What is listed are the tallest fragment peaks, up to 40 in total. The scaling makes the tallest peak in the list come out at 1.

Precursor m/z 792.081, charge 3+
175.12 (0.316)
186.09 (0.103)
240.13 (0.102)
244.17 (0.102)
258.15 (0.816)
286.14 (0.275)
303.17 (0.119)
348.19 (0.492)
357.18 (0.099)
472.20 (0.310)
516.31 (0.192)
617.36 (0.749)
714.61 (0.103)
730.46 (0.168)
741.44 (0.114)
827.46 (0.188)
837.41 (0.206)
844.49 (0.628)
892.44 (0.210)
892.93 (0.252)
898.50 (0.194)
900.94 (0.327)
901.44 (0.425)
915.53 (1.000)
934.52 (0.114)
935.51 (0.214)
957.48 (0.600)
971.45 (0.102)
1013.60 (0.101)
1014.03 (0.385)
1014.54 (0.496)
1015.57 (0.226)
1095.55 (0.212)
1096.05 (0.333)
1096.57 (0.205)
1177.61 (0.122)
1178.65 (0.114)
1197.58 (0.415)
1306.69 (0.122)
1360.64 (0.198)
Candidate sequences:
1) LAYLLQQTDEYVANLTELVR plus a sodium ion in place of a proton (+21.982 Da), site not determined	90%
Organism: Homo sapiens
Observed mass: 2373.221 Da
Fragment assignments:
* 175.12 = y1
* 186.09 = internal-AN
* 348.19 = b3
* 516.31 = y4
* 617.36 = y5
* 730.46 = y6
* 827.46 = y7-NH3
* 844.49 = y7
* 892.44 = y15-NH3 2+
* 898.50 = y8-NH3
* 900.94 = y15 2+
* 901.44 = y15 2+ isotope
* 915.53 = y8
* 957.48 = y16 2+
* 1014.03 = y17 2+
* 1095.55 = y18 2+
* 1096.05 = y18 2+ isotope
* 1197.58 = b10
* 1306.69 = y11
* 1360.64 = b11

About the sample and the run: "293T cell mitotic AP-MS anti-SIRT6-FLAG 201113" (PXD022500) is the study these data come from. Species of origin: Homo sapiens. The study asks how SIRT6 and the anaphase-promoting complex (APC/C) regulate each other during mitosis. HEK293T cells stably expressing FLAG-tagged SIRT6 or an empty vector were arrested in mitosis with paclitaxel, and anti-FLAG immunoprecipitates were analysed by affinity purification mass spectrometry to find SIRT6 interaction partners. Sample details: strain: HEK293T; material: cells; treatment: paclitaxel (mitotic arrest); time: mitosis; medium: DMEM with 10% fetal bovine serum; extract: anti-FLAG immunoprecipitation, in-gel digest. The protease used was trypsin. Data were collected with HCD fragmentation on Q Exactive HF.